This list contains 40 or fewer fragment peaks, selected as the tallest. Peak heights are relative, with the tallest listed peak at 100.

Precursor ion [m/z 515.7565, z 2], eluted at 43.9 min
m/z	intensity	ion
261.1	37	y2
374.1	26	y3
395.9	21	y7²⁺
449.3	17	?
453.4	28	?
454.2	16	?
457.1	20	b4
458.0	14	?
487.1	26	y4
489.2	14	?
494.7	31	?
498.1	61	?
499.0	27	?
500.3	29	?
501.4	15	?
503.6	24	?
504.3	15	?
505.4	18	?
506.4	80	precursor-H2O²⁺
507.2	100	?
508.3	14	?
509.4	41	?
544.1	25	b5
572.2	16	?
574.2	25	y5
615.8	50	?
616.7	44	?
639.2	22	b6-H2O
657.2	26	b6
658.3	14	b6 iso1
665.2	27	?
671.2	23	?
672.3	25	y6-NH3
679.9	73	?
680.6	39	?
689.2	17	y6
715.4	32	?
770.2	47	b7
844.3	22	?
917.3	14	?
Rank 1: [-17.0265]-QETDSLLNK (prob. 0.99)
Precursor error: +0.6 ppm
Backbone bonds with an ion: 6 of 8
Order not shown by the fragments: Q1-E2, N8-K9

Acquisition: The proteins underwent trypsin digestion. Method used for fragmentation: CID. Fragments were measured at unit resolution, so match them within 0.5 m/z.